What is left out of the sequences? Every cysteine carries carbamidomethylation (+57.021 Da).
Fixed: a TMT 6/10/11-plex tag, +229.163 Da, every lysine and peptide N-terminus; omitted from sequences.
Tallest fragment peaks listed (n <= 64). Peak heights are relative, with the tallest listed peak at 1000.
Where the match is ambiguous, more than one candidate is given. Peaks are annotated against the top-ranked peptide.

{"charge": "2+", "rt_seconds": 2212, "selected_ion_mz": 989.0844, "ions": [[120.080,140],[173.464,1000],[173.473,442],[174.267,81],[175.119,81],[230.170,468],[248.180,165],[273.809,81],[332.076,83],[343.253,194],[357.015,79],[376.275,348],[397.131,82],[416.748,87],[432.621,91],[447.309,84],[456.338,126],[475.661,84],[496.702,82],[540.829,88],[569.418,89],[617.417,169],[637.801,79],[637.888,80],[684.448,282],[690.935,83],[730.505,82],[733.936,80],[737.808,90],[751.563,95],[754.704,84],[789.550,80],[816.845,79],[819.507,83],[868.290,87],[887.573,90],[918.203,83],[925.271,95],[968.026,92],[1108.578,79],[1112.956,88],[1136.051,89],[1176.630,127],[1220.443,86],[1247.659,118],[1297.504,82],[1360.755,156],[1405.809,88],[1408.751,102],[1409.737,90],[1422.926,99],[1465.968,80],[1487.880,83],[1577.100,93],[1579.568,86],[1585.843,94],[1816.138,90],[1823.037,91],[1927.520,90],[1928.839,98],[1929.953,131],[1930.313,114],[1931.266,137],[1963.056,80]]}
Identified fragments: y1 +K (376.275), y2 +A (447.309), y4 +AV (617.417), y5 +I (730.505), y11 (1408.751), b1 +L (343.253), b2 +L (456.338), b3 +I (569.418), b4 +D (684.448), b8 (1176.630), b9 +A (1247.659), b10 +I (1360.755), imm. F (120.080), intact tag (230.170)
Leading candidate: LLIDEFESAIAVAK (confident, 99%)
Calculated mass: 1976.1600 Da
Error: -2.9 ppm
Matched intensity: 30%
Cleavages seen: 9 of 13
From protein: Ubiquitin thiolesterase-like protein (CTHT_0024430, G0S5D6)
Taxon: Chaetomium thermophilum
Neutral mass: 1976.154 Da

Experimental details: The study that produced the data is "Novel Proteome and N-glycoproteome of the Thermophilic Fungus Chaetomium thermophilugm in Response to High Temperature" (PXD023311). The sample originates from Thermochaetoides thermophila. Experimental condition: strain: CGMCC 3.17990; material: mycelium; medium: CCM medium; time: 3 days growth; temperature: 30, 50 and 55 °C mixed in one TMT set; fraction: 5. Proteins were proteolysed with trypsin. Precursors were fragmented using HCD; instrument: Q Exactive Plus.